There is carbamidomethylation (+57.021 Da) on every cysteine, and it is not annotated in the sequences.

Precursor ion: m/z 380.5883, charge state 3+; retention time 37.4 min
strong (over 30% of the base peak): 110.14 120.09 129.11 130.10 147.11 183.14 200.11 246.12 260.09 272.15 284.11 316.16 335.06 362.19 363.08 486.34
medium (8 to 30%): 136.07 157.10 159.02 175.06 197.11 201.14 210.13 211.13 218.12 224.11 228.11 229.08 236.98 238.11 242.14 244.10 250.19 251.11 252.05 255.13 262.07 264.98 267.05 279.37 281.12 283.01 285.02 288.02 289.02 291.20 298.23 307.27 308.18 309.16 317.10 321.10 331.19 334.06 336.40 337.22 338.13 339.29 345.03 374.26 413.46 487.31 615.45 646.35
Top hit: KVSPIKINLK
Est. probability: 99%
Elemental formula: C53H98N14O13
Calculated mass: 1138.7438 Da
Source protein: Zinc fingers and homeoboxes protein 3 (Zhx3, Q8C0Q2)
Neutral mass: 1138.743 Da
Order not shown by the fragments: K1-V2, P4-I5, K6-I7
Fragment assignments:
y1: 147.11
y2: 260.09
y3: 374.26
y5: 615.45
y5++: 308.18
y7++: 413.46
b2: 228.11
y1-H2O: 129.11
b2-H2O: 210.13
b2-NH3: 211.13
a2: 200.11

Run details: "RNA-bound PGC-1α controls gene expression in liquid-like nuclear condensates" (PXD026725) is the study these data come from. The analysed material came from Mus musculus. Protease for the digest: trypsin. Fragment masses are of low resolution, good to about 0.5 m/z.